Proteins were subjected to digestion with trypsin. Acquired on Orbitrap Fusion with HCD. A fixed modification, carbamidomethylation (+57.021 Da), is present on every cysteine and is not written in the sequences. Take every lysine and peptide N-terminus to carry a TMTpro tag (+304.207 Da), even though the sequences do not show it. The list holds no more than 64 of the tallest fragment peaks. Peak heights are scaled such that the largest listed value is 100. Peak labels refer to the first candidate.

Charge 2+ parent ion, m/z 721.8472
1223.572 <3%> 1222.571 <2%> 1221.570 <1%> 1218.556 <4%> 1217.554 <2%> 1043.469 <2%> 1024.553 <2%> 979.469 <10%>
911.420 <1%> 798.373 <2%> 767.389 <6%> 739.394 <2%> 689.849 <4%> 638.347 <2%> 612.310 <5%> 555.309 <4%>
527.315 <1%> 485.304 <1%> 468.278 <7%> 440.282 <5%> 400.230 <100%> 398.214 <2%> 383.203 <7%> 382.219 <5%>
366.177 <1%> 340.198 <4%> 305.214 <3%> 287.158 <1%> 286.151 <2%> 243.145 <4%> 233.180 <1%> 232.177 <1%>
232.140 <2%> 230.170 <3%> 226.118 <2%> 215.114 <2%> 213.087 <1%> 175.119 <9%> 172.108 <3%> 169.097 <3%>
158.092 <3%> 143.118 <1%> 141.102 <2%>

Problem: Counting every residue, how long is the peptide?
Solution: Its length is 10 residues.

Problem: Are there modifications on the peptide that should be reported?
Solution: Yes: oxidation on M3.

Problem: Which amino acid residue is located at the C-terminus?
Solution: That is arginine (R).

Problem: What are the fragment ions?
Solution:
m/z 175.119: y1 +R
m/z 232.140: y2 +G
m/z 400.230: y4 +PA
m/z 612.310: y6 +PD
m/z 468.278: b1 +Y
m/z 555.309: b2 +S
m/z 1043.469: b6
m/z 158.092: y1-NH3
m/z 215.114: y2-NH3
m/z 286.151: y3-NH3
m/z 382.219: y4-H2O
m/z 383.203: y4-NH3
m/z 911.420: y9-CH4SO
m/z 638.347: b3-CH4SO
m/z 767.389: b4-CH4SO
m/z 979.469: b6-CH4SO
m/z 440.282: a1
m/z 527.315: a2
m/z 689.849: p-CH4SO++
m/z 141.102: internal-PA-CO
m/z 169.097: internal-PA
m/z 213.087: internal-PD
m/z 226.118: internal-PAG
m/z 305.214: whole tag

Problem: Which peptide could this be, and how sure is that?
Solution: YSM[Oxidation]EPDPAGR
Estimated confidence: high

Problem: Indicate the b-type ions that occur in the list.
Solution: b1, b2 and b6.

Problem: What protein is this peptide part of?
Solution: Gamma-aminobutyric acid type B receptor subunit 2 (Gabbr2, O88871), residues 627 to 636.

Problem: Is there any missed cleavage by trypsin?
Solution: No site was missed.